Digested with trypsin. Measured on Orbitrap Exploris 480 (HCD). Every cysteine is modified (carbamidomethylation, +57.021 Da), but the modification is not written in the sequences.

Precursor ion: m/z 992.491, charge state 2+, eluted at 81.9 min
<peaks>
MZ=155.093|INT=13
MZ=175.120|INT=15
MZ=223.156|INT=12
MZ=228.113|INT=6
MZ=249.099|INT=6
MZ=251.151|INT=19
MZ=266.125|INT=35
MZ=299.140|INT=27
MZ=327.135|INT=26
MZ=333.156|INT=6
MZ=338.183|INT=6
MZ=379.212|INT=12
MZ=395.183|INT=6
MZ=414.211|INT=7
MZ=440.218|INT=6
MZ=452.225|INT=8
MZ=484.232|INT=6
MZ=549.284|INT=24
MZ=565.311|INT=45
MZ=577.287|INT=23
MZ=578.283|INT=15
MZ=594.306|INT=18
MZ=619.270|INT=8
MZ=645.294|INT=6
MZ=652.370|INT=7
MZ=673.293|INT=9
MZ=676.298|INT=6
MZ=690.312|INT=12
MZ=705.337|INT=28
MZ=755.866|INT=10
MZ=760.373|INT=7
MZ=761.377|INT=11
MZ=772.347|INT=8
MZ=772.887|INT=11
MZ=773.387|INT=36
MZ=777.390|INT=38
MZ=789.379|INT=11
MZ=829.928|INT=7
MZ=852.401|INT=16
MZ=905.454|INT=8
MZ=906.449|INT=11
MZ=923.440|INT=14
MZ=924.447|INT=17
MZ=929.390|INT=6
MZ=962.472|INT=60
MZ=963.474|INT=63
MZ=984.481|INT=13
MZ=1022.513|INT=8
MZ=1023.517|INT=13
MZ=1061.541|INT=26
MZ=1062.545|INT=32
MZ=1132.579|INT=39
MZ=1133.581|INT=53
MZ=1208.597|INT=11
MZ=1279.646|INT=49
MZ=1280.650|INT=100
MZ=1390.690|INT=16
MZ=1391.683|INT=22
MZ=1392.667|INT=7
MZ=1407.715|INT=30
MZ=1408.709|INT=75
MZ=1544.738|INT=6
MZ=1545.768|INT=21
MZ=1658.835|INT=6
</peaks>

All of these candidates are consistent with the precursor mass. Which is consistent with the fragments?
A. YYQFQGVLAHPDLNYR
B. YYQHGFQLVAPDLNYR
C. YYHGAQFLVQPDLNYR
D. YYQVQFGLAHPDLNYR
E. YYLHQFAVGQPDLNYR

E, i.e. YYLHQFAVGQPDLNYR. Ion matches (b and y): 6 for A, 6 for B, 7 for C, 6 for D and 18 for E.

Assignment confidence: near certain, 99%
Identified fragments:
ion	m/z
y(1)	175.120
int LH-CO	223.156
int LH	251.151
int HQ	266.125
a(2)	299.140
b(2)	327.135
y(2)	338.183
int LHQ	379.212
b(3)	440.218
y(3)	452.225
int HQFA	484.232
y(4)	565.311
b(5)	705.337
y(13)++	772.887
y(6)	777.390
b(6)	852.401
y(7)	905.454
b(7)	923.440
y(8)	962.472
y(8) 13C	963.474
b(8)	1022.513
y(9)	1061.541
y(9) 13C	1062.545
y(10)	1132.579
y(10) 13C	1133.581
y(11)	1279.646
y(12)-NH3	1390.690
y(12)-NH3 13C	1391.683
y(12)	1407.715